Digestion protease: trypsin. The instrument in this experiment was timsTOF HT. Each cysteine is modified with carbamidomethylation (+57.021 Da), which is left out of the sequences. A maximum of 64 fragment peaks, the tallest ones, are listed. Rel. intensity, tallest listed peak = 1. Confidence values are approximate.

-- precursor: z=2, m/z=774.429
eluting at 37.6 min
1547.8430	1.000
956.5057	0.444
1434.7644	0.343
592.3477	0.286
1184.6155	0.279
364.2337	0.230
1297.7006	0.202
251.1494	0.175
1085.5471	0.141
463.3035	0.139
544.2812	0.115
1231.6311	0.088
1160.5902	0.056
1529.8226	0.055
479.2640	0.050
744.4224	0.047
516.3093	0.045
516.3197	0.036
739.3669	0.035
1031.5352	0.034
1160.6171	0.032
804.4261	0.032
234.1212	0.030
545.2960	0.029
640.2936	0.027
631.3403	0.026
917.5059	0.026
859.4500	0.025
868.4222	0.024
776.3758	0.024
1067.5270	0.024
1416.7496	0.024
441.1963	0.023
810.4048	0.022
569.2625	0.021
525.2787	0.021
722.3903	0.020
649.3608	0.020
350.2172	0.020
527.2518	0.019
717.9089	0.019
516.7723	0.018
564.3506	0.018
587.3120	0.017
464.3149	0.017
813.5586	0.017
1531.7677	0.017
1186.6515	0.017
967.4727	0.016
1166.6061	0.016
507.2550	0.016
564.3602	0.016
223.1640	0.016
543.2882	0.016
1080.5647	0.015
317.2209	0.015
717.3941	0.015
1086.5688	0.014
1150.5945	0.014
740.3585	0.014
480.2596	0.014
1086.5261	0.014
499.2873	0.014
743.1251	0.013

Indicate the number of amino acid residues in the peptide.
A total of 14 residues.

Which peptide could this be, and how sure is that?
{"IHIVEPDLDQAVAK": "99%"}

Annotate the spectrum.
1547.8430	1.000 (p)
956.5057	0.444 (y9)
1434.7644	0.343 (y13)
592.3477	0.286 (b5)
1184.6155	0.279 (y11)
364.2337	0.230 (b3)
1297.7006	0.202 (y12)
251.1494	0.175 (b2)
1085.5471	0.141 (y10)
463.3035	0.139 (b4)
544.2812	0.115 (?)
1231.6311	0.088 (b11)
1160.5902	0.056 (b10)
1529.8226	0.055 (?)
479.2640	0.050 (internal HIVE)
744.4224	0.047 (y7)
516.3093	0.045 (y5)
516.3197	0.036 (?)
739.3669	0.035 (?)
1031.5352	0.034 (?)
1160.6171	0.032 (?)
804.4261	0.032 (b7)
234.1212	0.030 (?)
545.2960	0.029 (?)
640.2936	0.027 (internal PDLDQA)
631.3403	0.026 (y6)
917.5059	0.026 (b8)
859.4500	0.025 (y8)
868.4222	0.024 (?)
776.3758	0.024 (?)
1067.5270	0.024 (y10-H2O)
1416.7496	0.024 (y13-H2O)
441.1963	0.023 (internal VEPD)
810.4048	0.022 (?)
569.2625	0.021 (?)
525.2787	0.021 (?)
722.3903	0.020 (?)
649.3608	0.020 (y12^2)
350.2172	0.020 (internal HIV)
527.2518	0.019 (?)
717.9089	0.019 (?)
516.7723	0.018 (b9^2)
564.3506	0.018 (a5)
587.3120	0.017 (?)
464.3149	0.017 (?)
813.5586	0.017 (?)
1531.7677	0.017 (?)
1186.6515	0.017 (?)
967.4727	0.016 (?)
1166.6061	0.016 (y11-H2O)
507.2550	0.016 (?)
564.3602	0.016 (?)
223.1640	0.016 (?)
543.2882	0.016 (?)
1080.5647	0.015 (?)
317.2209	0.015 (y3)
717.3941	0.015 (?)
1086.5688	0.014 (?)
1150.5945	0.014 (?)
740.3585	0.014 (?)
480.2596	0.014 (?)
1086.5261	0.014 (?)
499.2873	0.014 (y5-NH3)
743.1251	0.013 (?)

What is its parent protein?
UDP-N-acetyl-D-mannosamine dehydrogenase (D1631_06885, A0A3M7TGB3), residues 46 to 59; the same sequence is also encoded elsewhere (other genes: 1).

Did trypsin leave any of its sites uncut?
None present.

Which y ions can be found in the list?
y3, y5, y6, y7, y8, y9, y10, y11, y12 and y13.